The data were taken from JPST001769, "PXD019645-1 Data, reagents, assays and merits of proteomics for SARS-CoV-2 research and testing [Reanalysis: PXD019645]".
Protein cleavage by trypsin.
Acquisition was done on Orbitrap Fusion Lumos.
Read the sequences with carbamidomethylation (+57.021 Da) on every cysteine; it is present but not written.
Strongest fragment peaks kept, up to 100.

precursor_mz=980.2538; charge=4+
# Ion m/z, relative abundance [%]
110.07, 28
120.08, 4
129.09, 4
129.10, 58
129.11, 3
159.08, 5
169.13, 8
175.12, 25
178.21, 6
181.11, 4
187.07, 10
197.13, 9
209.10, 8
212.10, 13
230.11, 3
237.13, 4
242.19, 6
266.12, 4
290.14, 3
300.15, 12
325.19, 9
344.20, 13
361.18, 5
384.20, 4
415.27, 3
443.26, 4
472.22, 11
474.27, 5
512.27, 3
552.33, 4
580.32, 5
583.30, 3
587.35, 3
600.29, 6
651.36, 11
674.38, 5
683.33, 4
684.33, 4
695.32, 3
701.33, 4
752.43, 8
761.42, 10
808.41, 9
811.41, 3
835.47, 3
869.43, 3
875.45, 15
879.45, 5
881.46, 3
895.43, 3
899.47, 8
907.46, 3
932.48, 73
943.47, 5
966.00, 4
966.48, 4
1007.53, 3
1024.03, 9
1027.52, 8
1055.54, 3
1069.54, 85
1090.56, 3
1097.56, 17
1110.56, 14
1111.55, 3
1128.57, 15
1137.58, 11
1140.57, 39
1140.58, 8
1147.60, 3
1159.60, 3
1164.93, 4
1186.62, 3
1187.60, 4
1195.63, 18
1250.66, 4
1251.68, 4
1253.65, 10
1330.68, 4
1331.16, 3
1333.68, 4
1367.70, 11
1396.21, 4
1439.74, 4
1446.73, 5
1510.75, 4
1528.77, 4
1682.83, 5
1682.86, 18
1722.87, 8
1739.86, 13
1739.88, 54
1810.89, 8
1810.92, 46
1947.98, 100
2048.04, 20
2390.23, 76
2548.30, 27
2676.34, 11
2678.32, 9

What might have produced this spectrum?
DAIKPNLM(+15.99)QTLEGTPVFVHAGPFANIAHGNSSIIADR (secure, 99%)

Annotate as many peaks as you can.
H immonium = 110.07; F immonium = 120.08; R immonium = 129.11; a2 = 159.08; int PV-CO = 169.13; y1 = 175.12; int HA-CO = 181.11; b2 = 187.07; int PV = 197.13; int HA = 209.10; int PN = 212.10; int QT = 230.11; int VH = 237.13; int IK = 242.19; int HAG = 266.12; y2 = 290.14; b3 = 300.15; int PNL = 325.19; int PVF = 344.20; y3 = 361.18; int FVH = 384.20; int PVFV = 443.26; int PNLM(+15.99) = 472.22; y4 = 474.27; int PVFVH = 580.32; y5 = 587.35; int PVFVHA = 651.36; y6 = 674.38; int PNLM(+15.99)QT = 701.33; b7 = 752.43; y7 = 761.42; b8-CH4SO = 835.47; y8 = 875.45; b8-H2O = 881.46; b8 = 899.47; y9 = 932.48; y20 2+ = 1024.03; b9 = 1027.52; y10 = 1069.54; y21 2+ = 1097.56; b10-H2O = 1110.56; b10-NH3 = 1111.55; b10 = 1128.57; y11 = 1140.58; b34 3+ = 1186.62; y23 2+ = 1195.63; y12 = 1253.65; y26-NH3 2+ = 1330.68; y13 = 1367.70; b14-H2O = 1510.75; b14 = 1528.77; y16 = 1682.86; b33 2+ = 1722.87; y17 = 1739.88; y18 = 1810.92; y19 = 1947.98; y23 = 2390.23; y25 = 2548.30